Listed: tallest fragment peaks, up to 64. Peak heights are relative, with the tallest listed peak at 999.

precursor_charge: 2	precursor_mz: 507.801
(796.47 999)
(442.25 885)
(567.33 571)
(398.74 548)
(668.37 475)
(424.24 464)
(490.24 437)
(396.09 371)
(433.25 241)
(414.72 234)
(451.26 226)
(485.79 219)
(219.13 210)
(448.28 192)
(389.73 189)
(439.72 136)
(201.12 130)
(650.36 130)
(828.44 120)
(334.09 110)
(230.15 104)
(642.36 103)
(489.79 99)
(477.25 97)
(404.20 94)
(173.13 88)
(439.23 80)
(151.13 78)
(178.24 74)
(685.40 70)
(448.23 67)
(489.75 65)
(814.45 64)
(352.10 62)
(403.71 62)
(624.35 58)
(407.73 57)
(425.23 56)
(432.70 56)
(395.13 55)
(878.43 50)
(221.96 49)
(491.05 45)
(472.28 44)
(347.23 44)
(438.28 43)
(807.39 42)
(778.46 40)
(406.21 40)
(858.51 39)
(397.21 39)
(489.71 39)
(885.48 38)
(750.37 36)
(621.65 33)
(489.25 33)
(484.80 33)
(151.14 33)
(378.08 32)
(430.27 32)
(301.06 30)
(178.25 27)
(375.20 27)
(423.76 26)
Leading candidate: APRLETKSL - secure, 99%
Intensity explained: 53%
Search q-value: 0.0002
Species: Homo sapiens
Measured neutral mass: 1013.587 Da
Ions assigned:
mz,ion
219.13,y2
347.23,y3
448.28,y4
423.76,y7^2
472.28,y8^2
438.28,b4
567.33,b5
668.37,b6
796.47,b7
398.74,b7^2
442.25,b8^2
201.12,y2-H2O
430.27,y4-H2O
650.36,b6-H2O
778.46,b7-H2O
389.73,b7-H2O^2
433.25,b8-H2O^2
230.15,int. TK

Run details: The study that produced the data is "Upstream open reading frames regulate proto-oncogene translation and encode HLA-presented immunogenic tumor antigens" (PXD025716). This sample is of Homo sapiens origin. Conditions of this sample: material: CD34-enriched hematopoietic progenitor cells from mobilized blood; clinical group: benign (no hematological malignancy); extract: HLA class I peptides (W6/32 immunoaffinity); method: nano-LC-MS/MS, Orbitrap Fusion Lumos, CID, positive. The peptides went into the measurement without being digested by a protease. Fragmentation used: CID.